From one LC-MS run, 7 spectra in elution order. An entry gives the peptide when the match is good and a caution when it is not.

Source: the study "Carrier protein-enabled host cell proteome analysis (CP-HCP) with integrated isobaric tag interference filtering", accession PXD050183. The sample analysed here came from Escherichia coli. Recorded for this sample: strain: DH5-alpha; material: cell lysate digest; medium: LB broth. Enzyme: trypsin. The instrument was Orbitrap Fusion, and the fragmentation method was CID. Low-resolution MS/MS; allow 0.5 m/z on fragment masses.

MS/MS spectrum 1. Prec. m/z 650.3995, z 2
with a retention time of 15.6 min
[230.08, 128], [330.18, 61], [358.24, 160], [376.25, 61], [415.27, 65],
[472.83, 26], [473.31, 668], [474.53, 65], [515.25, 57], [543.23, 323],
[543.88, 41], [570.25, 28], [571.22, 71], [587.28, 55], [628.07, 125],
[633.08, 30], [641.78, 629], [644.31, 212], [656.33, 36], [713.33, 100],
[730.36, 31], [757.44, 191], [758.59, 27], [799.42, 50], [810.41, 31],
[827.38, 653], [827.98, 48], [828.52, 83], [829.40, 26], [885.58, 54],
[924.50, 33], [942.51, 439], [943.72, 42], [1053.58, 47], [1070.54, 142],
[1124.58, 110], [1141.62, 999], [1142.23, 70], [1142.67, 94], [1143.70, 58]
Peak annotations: a1 330.18, b1 or y1-H2O 358.24, y1 376.25, b2 415.27, y2 473.31, a3 515.25, b3 543.23, y3-NH3 570.25, y3 587.28, p-H2O++ 641.78, y4 644.31, b4 656.33, b5 713.33, y5 757.44, y5 isotope 758.59, a6 799.42, b6-NH3 810.41, b6 827.38, y6 885.58, b7 924.50, y7 942.51
Possible identities:
  [TMT6plex]-QGQLGNPK[TMT6plex], probability 99%
Elemental formula: C51[13C]8H100N14[15N]2O16

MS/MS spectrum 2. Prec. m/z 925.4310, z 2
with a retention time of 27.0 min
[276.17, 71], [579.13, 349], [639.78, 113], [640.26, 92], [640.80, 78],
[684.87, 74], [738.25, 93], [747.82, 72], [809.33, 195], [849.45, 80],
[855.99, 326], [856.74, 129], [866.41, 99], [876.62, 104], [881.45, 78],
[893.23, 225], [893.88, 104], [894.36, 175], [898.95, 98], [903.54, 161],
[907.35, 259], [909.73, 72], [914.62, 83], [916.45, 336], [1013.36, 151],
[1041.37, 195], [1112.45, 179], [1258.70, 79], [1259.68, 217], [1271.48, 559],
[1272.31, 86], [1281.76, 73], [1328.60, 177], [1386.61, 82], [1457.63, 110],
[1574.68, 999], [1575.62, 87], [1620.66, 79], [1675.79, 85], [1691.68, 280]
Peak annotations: y2 276.17, b3 579.13, y12-H2O++ 684.87, y6 738.25, b5 809.33, b6-NH3 849.45, b6 866.41, p-H2O++ 916.45, b7 1013.36, y9 1041.37, b8 1112.45, y11 1271.48, y11 isotope 1272.31, b10 1328.60, y12 1386.61, y13 1457.63, b12 1574.68, b12 isotope 1575.62, b13 1675.79
Possible identities:
  [TMT6plex]-YADTEGFVSEMDTR, probability 99%
Elemental formula: C76[13C]4H121N18[15N]O29S

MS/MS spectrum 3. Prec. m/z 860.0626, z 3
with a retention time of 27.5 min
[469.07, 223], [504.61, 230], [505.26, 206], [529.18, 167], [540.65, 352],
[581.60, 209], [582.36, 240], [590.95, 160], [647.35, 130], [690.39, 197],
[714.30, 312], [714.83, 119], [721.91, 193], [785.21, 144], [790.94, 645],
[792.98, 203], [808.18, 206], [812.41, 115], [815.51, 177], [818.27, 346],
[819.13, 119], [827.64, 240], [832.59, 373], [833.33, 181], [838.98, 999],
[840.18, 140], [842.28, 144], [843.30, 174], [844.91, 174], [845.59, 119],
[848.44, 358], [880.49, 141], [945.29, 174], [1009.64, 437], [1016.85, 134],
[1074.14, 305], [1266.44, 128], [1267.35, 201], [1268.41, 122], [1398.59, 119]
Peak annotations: b8++ 505.26, b3 529.18, b9++ 540.65, b10++ 590.95, b11-H2O++ 647.35, y10-H2O++ 690.39, b12++ 714.30, y12++ 785.21, y6 818.27, y6 isotope 819.13, b6 or b14++ 880.49, b15++ 945.29, y9 1266.44
Possible identities:
  [TMT6plex]-IGEVHDGAATMDWM[Oxidation]EQEQER with an M+1 precursor, probability 40%
  [TMT6plex]-IGEVHDGAATMDWM[Oxidation]EQ[Deamidated]EQER, probability 25%
  [TMT6plex]-IGEVHDGAATM[Oxidation]DWMEQ[Deamidated]EQER, probability 10%
  [TMT6plex]-IGEVHDGAATMDWM[Oxidation]EQEQ[Deamidated]ER, probability 5%
  other, probability 20%

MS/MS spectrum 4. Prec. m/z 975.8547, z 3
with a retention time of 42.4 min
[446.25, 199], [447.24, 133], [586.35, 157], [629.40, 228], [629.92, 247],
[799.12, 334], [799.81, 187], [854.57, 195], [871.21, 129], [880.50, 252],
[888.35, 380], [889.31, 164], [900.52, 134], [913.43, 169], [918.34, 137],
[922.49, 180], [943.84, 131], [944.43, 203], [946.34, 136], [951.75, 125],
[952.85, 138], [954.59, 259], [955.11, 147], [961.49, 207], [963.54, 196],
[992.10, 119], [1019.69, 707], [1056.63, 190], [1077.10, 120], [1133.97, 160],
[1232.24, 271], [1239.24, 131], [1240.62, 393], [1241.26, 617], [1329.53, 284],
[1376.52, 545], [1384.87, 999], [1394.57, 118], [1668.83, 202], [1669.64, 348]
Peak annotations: y4 446.25, b4 586.35, b8++ 629.40, b11++ 799.12, b12++ 880.50, y8 888.35, y8 isotope 889.31, b7 900.52, b14++ 1019.69, b16++ 1133.97, b18++ 1240.62, y11 1329.53, b21++ 1376.52, y14 1668.83
Possible identities:
  [TMT6plex]-AVGESVQK[TMT6plex]PLEYYDNNVN[Deamidated]GTLR, probability 85%
  other, probability 15%
Elemental formula: C123[13C]8H207N31[15N]2O42

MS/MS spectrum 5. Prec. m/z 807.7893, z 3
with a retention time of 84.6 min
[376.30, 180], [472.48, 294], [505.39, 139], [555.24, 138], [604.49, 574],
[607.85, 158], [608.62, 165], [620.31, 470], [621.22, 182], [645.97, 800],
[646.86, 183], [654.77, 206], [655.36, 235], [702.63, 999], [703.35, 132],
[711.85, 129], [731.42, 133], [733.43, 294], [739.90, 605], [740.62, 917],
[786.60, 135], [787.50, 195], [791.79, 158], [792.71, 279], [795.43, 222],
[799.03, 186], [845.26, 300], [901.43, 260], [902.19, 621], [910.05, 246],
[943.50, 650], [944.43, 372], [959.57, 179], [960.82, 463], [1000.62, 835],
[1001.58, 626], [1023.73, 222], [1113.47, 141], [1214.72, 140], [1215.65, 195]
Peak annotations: y1 376.30, y6++ 472.48, y2 505.39, b9++ 555.24, b10++ 604.49, y9++ 607.85, y3 620.31, y3 isotope 621.22, b11-H2O++ 645.97, b11++ 654.77, b12-H2O++ 702.63, b12++ 711.85, y4 733.43, b13++ 739.90, b15++ 845.26, b16++ 901.43, y6 943.50, y6 isotope 944.43, y7 1000.62, y7 isotope 1001.58, b18++ 1023.73, y8 1113.47, y9 1214.72
Possible identities:
  [TMT6plex]-HIGDGLDNGVTIGPLIDEK[TMT6plex], probability 99%
Elemental formula: C101[13C]8H179N25[15N]2O34

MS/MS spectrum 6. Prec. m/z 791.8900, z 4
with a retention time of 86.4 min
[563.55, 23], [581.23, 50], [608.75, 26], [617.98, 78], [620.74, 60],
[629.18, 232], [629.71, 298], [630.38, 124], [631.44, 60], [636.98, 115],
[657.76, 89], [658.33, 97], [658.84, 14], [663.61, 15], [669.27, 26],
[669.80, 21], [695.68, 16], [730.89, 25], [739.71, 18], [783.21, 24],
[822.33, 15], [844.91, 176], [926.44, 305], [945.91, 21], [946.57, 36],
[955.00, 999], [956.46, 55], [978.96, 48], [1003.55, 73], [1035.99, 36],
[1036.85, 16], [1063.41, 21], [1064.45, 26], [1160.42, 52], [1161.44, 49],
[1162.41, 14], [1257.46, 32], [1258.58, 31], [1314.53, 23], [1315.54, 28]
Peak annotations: y12++ or b9-H2O++ 629.18, y13++ 657.76, y7 822.33, b14++ 926.44, y10 1063.41, y13 1314.53
Possible identities:
  [TMT6plex]-FDLGITHFDLANNYGPPPGSAEENFGR, probability 90%
Elemental formula: C140[13C]4H207N36[15N]O44

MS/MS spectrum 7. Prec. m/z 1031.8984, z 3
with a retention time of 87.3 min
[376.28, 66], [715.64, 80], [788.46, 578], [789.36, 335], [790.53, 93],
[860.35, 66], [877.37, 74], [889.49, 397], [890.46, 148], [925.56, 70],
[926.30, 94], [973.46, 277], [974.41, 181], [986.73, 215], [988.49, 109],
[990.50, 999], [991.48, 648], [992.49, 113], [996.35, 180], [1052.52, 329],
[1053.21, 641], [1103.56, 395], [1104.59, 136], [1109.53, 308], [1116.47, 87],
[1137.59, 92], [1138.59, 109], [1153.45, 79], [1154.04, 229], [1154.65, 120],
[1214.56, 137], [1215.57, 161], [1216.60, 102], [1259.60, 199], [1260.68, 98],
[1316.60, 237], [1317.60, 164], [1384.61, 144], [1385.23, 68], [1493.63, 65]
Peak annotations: y1 376.28, y12++ 715.64, y5 788.46, y5 isotope 789.36, b8-NH3 860.35, b8 877.37, y6 889.49, y6 isotope 890.46, b9-NH3 973.46, b9-NH3 isotope 974.41, y7 988.49, b9 990.50, b9 isotope 991.48, b19++ 996.35, y18++ 1052.52, y8 1103.56, y8 isotope 1104.59, y19++ 1109.53, b22++ 1154.04, y21++ 1214.56, y10 1259.60, y10 isotope 1260.68, y24++ 1384.61
Possible identities:
  LNVPENPIIPYIEGDGIGVDVTPAMLK[TMT6plex], probability 90%
Elemental formula: C138[13C]4H230N31[15N]O42S